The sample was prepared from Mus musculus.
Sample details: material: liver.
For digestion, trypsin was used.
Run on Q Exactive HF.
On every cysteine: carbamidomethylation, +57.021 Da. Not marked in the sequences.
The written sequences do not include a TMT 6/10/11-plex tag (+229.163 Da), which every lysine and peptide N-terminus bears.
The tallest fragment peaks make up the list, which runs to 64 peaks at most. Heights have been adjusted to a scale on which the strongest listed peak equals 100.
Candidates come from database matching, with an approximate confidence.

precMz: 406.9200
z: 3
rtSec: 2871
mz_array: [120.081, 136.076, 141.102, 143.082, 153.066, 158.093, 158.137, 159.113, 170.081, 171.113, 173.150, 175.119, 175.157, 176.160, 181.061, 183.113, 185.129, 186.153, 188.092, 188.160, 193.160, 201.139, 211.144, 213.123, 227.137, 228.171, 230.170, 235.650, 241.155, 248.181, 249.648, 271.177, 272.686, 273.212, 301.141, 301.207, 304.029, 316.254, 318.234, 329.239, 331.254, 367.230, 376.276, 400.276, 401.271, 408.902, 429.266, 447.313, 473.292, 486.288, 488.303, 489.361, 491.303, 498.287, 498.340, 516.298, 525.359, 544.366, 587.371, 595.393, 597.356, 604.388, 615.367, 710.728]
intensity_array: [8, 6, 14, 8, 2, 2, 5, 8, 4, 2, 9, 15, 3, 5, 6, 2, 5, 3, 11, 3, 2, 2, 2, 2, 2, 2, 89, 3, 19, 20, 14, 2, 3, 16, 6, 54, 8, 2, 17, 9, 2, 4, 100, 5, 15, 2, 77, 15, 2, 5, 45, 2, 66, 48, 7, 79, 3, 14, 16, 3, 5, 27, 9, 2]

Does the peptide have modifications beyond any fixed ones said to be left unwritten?
No modification to report.

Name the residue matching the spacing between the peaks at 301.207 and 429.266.
Subtraction gives 128.059, which matches the residue mass of glutamine (Q) (128.059).

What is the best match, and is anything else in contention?
AQSVIDK [0.98]

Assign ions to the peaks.
  230.170 tag ion
  273.212 a1
  301.207 b1
  376.276 y1
  401.271 a2
  429.266 b2
  473.292 y2-18
  488.303 a3
  491.303 y2
  498.287 b3-18
  516.298 b3
  587.371 a4
  597.356 b4-18
  604.388 y3
  615.367 b4

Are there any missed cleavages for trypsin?
Zero.

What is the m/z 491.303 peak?
The ion y2 accounts for m/z 491.303: the last 2 residues (DK), charge 1+.